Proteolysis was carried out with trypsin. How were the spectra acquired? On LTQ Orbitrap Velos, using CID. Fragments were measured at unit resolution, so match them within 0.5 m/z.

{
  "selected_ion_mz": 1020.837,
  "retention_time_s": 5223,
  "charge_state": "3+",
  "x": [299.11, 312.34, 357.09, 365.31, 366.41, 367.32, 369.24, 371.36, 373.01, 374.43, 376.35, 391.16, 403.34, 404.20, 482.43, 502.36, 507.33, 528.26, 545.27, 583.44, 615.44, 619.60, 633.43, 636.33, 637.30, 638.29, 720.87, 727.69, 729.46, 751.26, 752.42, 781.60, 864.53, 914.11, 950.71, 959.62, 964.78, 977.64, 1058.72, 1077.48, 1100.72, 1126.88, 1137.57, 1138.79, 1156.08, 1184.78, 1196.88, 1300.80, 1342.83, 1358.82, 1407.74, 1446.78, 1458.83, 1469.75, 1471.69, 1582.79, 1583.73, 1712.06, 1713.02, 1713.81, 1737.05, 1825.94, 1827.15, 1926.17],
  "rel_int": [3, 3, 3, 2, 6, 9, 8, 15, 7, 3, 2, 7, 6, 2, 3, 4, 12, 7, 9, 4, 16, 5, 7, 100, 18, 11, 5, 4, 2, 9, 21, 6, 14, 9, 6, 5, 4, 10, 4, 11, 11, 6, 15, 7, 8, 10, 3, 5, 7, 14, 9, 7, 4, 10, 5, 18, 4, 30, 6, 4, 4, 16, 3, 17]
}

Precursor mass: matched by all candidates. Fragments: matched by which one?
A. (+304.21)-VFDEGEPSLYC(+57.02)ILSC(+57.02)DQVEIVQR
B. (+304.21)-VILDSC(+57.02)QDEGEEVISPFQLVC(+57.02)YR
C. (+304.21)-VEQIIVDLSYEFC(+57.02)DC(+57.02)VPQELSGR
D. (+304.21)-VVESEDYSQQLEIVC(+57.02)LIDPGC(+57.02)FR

D
Matched b and y ions by option: 1 for A, 3 for B, 1 for C and 12 for D.

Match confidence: very strong, 99%
Interpreted peaks:
376.35 → a_1
615.44 → b_3-17
636.33 → y_5
637.30 → y_5+i
751.26 → y_6
864.53 → y_7
977.64 → y_8
1137.57 → y_9
1469.75 → b_10
1582.79 → b_11
1583.73 → b_11+i
1712.06 → b_12
1713.02 → b_12+i